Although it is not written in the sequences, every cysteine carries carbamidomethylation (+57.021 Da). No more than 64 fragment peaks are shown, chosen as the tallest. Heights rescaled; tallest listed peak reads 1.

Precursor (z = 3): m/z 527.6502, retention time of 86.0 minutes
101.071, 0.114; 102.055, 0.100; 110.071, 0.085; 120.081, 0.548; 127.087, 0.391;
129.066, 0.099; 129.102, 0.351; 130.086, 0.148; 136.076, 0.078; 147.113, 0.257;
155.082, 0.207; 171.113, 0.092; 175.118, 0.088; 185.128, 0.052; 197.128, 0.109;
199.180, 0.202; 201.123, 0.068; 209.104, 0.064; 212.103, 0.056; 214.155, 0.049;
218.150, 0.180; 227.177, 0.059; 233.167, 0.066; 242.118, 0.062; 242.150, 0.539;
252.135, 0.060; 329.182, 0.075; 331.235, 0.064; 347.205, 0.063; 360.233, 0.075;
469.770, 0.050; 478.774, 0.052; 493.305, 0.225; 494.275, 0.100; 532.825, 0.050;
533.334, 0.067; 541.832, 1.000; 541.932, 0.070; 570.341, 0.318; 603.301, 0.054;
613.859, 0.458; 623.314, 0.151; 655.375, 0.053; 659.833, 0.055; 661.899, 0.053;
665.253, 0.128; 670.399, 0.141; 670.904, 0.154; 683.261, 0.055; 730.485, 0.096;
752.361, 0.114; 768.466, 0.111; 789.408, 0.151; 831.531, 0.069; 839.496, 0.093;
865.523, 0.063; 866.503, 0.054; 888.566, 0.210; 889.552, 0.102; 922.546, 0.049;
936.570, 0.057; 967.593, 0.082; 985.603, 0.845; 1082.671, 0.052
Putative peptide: GAILSGPPGTGKTLLAK
Confidence: 99%
Mods: none
Share of listed intensity explained: 64%
Neutral mass: 1579.929 Da
Fragment annotation:
147.113  y(1)
218.150  y(2)
331.235  y(3)
730.485  y(7)
831.531  y(8)
985.603  y(10)
493.305  y(10)(2+)
541.832  y(11)(2+)
570.341  y(12)(2+)
613.859  y(13)(2+)
670.399  y(14)(2+)
129.066  b(2)
242.150  b(3)
129.102  y(1)-18
130.086  y(1)-17
201.123  y(2)-17
967.593  y(10)-18
532.825  y(11)-18(2+)
101.071  a(2)
214.155  a(3)
127.087  internal-GP-28
155.082  internal-GP
185.128  internal-AI
199.180  internal-IL-28
227.177  internal-IL
252.135  internal-GPP
670.904  y(14)(2+)+i

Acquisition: This sample is of Saccharomyces cerevisiae origin. The study asks how assembly of respiratory complex IV and ATP synthase (complex V) is coordinated in yeast mitochondria, identifying the protein Mra1 as a brake on complex IV assembly. Mitochondria from wild-type and knockout yeast were analysed by complexome profiling (blue-native gel slices) and by differential label-free proteomics of triplicate mitochondrial preparations. The sample: material: mitochondria. Enzyme used for proteolysis: trypsin. Instrument: Orbitrap Exploris 480.